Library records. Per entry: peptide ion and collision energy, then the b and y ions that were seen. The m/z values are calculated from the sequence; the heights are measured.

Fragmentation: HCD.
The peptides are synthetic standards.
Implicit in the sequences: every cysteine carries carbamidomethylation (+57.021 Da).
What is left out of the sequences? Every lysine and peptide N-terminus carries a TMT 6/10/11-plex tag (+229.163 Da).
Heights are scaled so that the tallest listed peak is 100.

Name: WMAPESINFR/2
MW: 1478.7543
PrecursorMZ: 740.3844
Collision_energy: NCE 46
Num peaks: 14
175.119 85 y1
322.187 20 y2
416.250 100 b1
436.230 12 y3
547.290 89 b2
549.314 6 y4
618.327 91 b3
636.346 31 y5
765.389 4 y6
844.422 26 b5
862.442 19 y7
931.455 10 b6
933.479 9 y8
1064.519 8 y9

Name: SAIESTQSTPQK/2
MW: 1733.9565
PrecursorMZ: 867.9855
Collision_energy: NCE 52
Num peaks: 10
317.202 94 b1
376.276 27 y1
388.239 100 b2
501.323 39 b3
504.334 5 y2
601.387 21 y3
630.366 35 b4
702.435 2 y4
717.398 13 b5
818.446 4 b6

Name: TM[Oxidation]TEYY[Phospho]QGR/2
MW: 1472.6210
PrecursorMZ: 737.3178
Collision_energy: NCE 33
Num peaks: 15
175.119 100 y1
232.140 53 y2
331.218 63 b1
360.199 14 y3
478.253 26 b2
603.229 24 y4
708.344 51 b4
766.292 74 y5
871.407 36 b5
895.335 21 y6
996.382 58 y7
1114.437 28 b6
1143.418 22 y8
1242.495 18 b7
1299.517 33 b8

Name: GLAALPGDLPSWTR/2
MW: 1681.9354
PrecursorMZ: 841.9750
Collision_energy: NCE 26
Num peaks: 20
175.119 8 y1
276.167 1 y2
287.192 5 b1
400.276 15 b2
471.313 16 b3
542.350 30 b4
646.331 9 y5
655.434 69 b5
759.415 100 y6
809.508 2 b7
924.535 68 b8
931.463 2 y8
1028.516 42 y9
1037.619 8 b9
1141.600 7 y10
1212.637 7 y11
1221.704 1 b11
1283.674 7 y12
1396.758 2 y13
1508.831 1 b13

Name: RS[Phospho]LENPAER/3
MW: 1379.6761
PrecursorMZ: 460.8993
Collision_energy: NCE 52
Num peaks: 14
175.119 100 y1
193.639 63 b1++
236.629 7 y4++
277.138 12 b2++
304.162 16 y2
358.172 10 y6++
375.199 32 y3
386.271 7 b1
398.202 4 b4++
455.223 22 b5++
472.251 42 y4
586.294 8 y5
715.337 2 y6
828.421 1 y7